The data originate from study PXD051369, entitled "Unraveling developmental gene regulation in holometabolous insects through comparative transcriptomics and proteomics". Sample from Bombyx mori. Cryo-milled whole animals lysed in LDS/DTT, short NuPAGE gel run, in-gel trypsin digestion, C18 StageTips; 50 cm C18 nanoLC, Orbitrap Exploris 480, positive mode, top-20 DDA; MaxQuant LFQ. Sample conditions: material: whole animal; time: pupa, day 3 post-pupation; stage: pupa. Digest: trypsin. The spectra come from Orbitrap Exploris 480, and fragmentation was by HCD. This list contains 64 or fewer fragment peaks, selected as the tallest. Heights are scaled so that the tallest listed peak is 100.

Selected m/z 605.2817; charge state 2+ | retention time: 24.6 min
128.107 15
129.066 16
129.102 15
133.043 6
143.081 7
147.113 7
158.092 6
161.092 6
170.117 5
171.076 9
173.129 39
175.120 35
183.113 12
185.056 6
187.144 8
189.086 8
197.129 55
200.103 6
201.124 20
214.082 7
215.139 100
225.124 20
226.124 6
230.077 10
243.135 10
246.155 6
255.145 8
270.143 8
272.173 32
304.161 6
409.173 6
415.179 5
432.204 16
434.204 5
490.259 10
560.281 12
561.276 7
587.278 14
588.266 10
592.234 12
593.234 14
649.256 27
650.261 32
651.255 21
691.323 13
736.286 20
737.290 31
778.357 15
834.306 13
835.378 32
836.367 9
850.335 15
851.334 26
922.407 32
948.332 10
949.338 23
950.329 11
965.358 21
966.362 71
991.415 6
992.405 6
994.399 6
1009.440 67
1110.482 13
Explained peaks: y1 +R (175.120); y2 +A (246.155); y5 +NEA (560.281); y6 +M (691.323); y7 +S (778.357); y8 +G (835.378); y9 +S (922.407); y10 +S (1009.440); y11 +T (1110.482); b2 +VT (201.124); y1-17 (158.092); y10-17 (992.405); b2-18 (183.113); b3-18 (270.143); a2 (173.129)
Assignment: VTSSGSMNEAAR
Posterior probability: 99%
Modified residues: none
Formula: C46H80N16O20S
Calculated monoisotopic mass: 1208.5456 Da
Precursor error: +2.7 ppm
Taxon: Bombyx mori
Observed mass: 1208.549 Da
Probable second peptide in the scan: EIDNSGC[+57.0215]C[+57.0215]PR, charge 2, m/z 604.24; its peaks: b2 (243.135); y2 (272.173); y3 (432.204); y4 (592.234); y5 (649.256); y6 (736.286); y7 (850.335); y8 (965.358)